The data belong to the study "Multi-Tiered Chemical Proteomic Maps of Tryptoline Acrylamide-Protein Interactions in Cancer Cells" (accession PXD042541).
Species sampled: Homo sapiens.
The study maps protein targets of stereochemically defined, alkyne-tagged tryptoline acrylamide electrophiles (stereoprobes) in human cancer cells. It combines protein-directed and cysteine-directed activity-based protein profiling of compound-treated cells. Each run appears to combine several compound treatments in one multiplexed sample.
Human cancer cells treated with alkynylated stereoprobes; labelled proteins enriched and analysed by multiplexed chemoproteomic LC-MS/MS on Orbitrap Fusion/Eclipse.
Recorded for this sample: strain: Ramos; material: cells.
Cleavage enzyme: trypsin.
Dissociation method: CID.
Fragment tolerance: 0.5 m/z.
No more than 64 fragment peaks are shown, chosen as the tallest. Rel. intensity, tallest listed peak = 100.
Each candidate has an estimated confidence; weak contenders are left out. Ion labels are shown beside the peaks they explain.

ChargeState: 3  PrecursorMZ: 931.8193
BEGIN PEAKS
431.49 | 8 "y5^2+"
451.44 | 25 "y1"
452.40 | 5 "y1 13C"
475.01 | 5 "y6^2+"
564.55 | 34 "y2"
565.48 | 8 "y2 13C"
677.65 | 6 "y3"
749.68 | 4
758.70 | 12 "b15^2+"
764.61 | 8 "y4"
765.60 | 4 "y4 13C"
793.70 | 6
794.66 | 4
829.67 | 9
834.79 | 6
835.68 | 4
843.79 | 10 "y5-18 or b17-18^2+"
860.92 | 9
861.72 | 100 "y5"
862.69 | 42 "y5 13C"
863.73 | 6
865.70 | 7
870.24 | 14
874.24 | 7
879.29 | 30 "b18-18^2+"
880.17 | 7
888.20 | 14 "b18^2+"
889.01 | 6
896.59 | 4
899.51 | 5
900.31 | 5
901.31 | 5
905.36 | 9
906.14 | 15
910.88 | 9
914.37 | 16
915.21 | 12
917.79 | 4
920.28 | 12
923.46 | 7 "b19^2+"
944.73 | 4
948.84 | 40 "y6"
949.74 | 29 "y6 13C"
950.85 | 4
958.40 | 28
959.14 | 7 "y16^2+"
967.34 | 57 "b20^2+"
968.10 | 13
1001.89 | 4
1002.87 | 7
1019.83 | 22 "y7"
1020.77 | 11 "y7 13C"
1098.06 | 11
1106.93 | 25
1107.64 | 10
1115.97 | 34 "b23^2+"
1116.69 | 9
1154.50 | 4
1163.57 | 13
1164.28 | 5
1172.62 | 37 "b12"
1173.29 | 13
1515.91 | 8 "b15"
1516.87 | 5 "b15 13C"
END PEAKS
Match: SSSSSSQPEHSAMLVSTAASPSLIK[TMTpro] 90%
Formula: C111[13C]7H198N30[15N]2O43S
Calculated mass: 2792.4187 Da
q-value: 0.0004
From protein: Lamina-associated polypeptide 2, isoform alpha (TMPO, P42166)
Residues: 291-315
Taxon: Homo sapiens
Precursor neutral mass: 2792.436 Da